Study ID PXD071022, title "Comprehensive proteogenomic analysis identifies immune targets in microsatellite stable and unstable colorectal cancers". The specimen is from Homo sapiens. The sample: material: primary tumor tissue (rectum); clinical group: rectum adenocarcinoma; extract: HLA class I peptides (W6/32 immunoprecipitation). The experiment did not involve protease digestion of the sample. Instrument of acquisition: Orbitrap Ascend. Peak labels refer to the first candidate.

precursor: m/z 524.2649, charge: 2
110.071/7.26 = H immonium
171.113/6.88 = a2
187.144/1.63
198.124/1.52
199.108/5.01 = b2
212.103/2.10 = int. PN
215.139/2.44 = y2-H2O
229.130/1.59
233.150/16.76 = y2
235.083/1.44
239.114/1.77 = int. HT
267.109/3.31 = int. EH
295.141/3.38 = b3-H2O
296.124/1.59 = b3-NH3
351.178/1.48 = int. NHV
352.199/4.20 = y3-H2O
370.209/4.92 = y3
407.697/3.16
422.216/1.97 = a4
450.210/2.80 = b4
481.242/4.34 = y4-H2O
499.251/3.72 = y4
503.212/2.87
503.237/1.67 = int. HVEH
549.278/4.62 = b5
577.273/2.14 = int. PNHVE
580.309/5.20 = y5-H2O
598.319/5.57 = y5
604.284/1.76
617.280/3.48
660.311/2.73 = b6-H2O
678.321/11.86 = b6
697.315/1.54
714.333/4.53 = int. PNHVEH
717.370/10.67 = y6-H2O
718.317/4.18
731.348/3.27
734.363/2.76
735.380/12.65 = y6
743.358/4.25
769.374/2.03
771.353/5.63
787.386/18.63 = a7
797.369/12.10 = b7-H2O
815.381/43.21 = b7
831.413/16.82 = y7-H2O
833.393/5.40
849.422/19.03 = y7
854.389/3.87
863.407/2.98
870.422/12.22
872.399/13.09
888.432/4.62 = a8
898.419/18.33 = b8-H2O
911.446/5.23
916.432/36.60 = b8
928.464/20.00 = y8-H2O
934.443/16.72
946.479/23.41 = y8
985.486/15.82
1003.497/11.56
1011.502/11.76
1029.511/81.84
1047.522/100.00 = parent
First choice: TPNHVEHTL
Assignment confidence: almost certain
Modifications: none | Protein match: Tensin-1 (TNS1, Q9HBL0) | Location: 517-525 | Species: Homo sapiens | Residues whose order the peaks leave open: none